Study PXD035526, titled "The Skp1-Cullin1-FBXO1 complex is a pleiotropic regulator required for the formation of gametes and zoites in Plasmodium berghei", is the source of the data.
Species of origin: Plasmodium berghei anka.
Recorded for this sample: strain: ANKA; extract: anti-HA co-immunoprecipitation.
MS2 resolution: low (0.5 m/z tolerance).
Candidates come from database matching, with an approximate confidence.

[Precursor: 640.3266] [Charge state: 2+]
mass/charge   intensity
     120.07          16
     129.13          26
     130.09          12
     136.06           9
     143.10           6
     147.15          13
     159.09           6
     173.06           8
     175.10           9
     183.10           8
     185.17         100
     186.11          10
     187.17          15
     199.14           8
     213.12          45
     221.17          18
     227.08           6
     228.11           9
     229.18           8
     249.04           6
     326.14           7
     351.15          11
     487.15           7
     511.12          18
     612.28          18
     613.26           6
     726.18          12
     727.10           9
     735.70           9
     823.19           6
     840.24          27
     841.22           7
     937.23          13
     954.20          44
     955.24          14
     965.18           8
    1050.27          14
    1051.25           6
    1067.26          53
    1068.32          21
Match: VILNNNTC[Carbamidomethyl]GFK
ID confidence: 99%
Elemental formula: C55H90N16O17S
Calculated monoisotopic mass: 1278.6391 Da
Intensity explained: 74%
Bonds covered: 8 of 10
Stretches of unproven order: V1-I2, G9-F10
Explained peaks: a2+ 185.17, y9+ 1067.26, b2+ 213.12, y8+ 954.20, y7+ 840.24, y1-H2O+ 129.13, y9+ 13C 1068.32, y5+ 612.28, y4+ 511.12, Imm-F 120.07, y9-NH3+ 1050.27, y8+ 13C 955.24, y8-NH3+ 937.23, y1+ 147.15, y6+ 726.18, y3+ 351.15, y7+ 13C 841.22, b3+ 326.14, y7-NH3+ 823.19, y9-NH3+ 13C 1051.25, y5+ 13C 613.26